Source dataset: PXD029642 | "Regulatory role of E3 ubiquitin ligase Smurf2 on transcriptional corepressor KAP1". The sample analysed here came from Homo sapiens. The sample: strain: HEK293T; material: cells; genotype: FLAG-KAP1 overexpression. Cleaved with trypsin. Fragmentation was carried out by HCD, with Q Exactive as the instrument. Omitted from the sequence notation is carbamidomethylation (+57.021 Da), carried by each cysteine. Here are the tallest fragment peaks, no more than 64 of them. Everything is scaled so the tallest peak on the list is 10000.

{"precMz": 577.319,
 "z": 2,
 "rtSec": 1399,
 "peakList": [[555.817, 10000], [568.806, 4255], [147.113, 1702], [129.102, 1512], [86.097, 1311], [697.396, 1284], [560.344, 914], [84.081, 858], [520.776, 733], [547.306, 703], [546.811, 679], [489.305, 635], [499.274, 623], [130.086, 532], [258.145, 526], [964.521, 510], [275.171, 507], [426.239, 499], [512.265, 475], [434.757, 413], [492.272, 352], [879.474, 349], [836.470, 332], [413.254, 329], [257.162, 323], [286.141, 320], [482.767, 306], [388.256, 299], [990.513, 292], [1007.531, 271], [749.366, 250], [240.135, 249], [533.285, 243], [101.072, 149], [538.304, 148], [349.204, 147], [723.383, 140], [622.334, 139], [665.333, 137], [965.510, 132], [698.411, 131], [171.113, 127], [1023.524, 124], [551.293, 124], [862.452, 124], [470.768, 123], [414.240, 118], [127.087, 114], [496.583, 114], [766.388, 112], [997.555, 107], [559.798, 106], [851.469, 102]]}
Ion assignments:
y_1+ +K	147.113
y_2+ +Q	275.171
y_3+ +L	388.256
y_4+ +T	489.305
y_5+ +A	560.344
y_6+ +H	697.396
y_6++	349.204
y_7++ +K(+43.01)	434.757
y_8++ +D	492.272
y_9++ +G	520.776
b_2+ +LG	171.113
b_3+ +D	286.141
b_6+ +K(+43.01)HA	665.333
b_7+ +T	766.388
b_8+ +L	879.474
b_9+ +Q	1007.531
y_1-H2O+	129.102
y_1-NH3+	130.086
y_2-H2O+	257.162
y_7-NH3+	851.469
y_7-NH3++	426.239
y_8-H2O+	965.510
y_9-NH3+	1023.524
y_9-NH3++	512.265
b_7-NH3+	749.366
b_8-NH3+	862.452
b_9-NH3+	990.513
a_3+	258.145
precursor-NH3++	568.806
immonium K-NH3	84.081
immonium L/I	86.097
immonium Q	101.072
Assignment: LGDK(+43.01)HATLQK
Match probability: 90%
Close rivals: none close
Modifications: carbamylation on K4; Explained intensity: 56%; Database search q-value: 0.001; Protein: Transcription intermediary factor 1-beta (TRIM28, Q13263); Protein positions: 263-272; Species: Homo sapiens; Precursor neutral mass: 1152.623 Da